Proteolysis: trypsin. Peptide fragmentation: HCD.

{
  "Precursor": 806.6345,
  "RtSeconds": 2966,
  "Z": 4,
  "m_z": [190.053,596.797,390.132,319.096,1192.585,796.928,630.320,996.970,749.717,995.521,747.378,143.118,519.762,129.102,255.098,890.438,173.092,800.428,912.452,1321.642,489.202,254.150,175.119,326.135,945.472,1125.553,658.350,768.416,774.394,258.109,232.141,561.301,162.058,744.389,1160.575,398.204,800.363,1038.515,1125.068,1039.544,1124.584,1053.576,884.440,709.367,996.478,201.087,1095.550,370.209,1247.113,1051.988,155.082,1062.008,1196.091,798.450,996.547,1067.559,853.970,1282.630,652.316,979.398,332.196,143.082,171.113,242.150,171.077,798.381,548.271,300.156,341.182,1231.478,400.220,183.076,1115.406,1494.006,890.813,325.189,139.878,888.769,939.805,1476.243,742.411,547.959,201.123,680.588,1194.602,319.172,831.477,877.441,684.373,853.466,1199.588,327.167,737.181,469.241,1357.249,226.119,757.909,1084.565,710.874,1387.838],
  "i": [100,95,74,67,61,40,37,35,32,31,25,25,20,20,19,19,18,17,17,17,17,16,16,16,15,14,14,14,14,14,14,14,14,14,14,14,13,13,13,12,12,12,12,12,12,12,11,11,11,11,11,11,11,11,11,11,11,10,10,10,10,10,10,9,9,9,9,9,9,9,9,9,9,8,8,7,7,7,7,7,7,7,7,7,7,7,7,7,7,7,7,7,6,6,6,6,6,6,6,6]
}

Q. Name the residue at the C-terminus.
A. Arginine [R].

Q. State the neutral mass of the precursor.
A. 3222.509 Da, obtained as 4 × (m/z − 1.00728).

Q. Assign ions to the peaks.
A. 175.119 is y1; 561.301 is y5; 747.378 is y6; 884.440 is y7; 1038.515 is y9; 519.762 is y9++; 1095.550 is y10; 548.271 is y10++; 1192.585 is y11; 596.797 is y11++; 398.204 is y11+++; 1321.642 is y12; 890.438 is y16++; 996.478 is y18++; 1160.575 is y21++; 1196.091 is y22++; 888.769 is y25+++; 912.452 is y26+++; 945.472 is y27+++; 190.053 is b1; 319.096 is b2; 390.132 is b3; 489.202 is b4; 652.316 is y12-H2O++; 1051.988 is y19-H2O++; 255.098 is b2-CH4SO; 326.135 is b3-CH4SO; 1039.544 is b11-CH4SO; 162.058 is a1; 143.082 is int. AA; 143.118 is int. AV-CO; 155.082 is int. PG; 171.113 is int. AV; 173.092 is int. AT; 183.076 is int. EA-H2O; 201.087 is int. EA; 201.123 is int. LS; 242.150 is int. AVA; 300.156 is int. EAV; 341.182 is int. PDK; 400.220 is int. AAKE

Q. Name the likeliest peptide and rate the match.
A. (ac)-M(ox)EAVATATAAKEPDKGC(cam)IEPGPGHWGELSR [secure]

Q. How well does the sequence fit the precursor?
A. Compared with the calculated m/z (806.6341), the error amounts to +0.5 ppm.

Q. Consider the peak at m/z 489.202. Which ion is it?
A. The ion observed at m/z 489.202 is b4. It represents the first 4 residues (MEAV), charge 1+.

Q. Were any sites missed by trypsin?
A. Yes, 2: after K11 and K15.